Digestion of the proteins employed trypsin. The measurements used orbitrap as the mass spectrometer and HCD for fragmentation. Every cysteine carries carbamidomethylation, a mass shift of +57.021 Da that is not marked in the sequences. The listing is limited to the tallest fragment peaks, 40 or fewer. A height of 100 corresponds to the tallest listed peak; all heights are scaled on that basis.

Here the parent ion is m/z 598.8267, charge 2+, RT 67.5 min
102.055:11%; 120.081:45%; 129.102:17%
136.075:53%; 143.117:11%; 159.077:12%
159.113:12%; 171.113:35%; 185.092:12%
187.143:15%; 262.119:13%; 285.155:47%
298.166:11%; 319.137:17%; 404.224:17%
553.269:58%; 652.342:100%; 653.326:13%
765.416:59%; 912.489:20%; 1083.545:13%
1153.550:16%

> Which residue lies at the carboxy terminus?
Glutamine, i.e. Q.

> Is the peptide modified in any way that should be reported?
No modification to report.

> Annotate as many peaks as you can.
553.269: y4
652.342: y5 +V
765.416: y6 +L
912.489: y7 +F
1083.545: y9 +GN
171.113: b2 +LG
285.155: b3 +N
143.117: a2
262.119: internal NF
319.137: internal GNF
120.081: imm F
136.075: imm Y

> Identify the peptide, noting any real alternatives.
LGNFLVSYRQ [0.99]

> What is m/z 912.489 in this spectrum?
m/z 912.489 corresponds to y7, i.e. the last 7 residues (FLVSYRQ), charge 1+.

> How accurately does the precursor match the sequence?
m/z (calc) = 598.8248; error = +3.2 ppm.

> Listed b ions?
b2 and b3.

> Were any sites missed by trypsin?
The missed-cleavage count is 1, with no cut after R9.